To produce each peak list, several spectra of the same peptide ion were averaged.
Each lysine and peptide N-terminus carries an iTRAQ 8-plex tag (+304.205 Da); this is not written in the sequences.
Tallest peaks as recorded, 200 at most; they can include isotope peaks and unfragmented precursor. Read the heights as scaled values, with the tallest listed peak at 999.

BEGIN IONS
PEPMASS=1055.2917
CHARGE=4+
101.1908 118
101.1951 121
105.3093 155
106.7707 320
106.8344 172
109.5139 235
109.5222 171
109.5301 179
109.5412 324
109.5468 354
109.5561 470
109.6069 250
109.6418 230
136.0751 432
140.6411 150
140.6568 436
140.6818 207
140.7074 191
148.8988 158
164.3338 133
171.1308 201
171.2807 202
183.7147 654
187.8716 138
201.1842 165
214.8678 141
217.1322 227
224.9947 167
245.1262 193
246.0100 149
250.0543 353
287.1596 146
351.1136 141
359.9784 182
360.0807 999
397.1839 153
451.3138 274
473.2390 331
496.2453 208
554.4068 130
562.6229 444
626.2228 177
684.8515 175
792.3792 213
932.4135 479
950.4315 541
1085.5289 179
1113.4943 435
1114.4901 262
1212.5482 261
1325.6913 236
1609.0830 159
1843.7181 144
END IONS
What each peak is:
- immonium Y, 136.0751
- internal PQGN, 397.1839
- y1, 451.3138
- internal PFLD, 473.2390
- internal PQGNV, 496.2453
- b4, 792.3792
- b6-H2O, 932.4135
- b6, 950.4315
- b7, 1113.4943
- b7 13C, 1114.4901
- b8, 1212.5482
- b9, 1325.6913
Best match: ENDEGTYVLLNGSGATPQGNVPFLDLFDINTGNK 0.60

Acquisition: Sample species: Arabidopsis thaliana. Precursor fragmentation: HCD.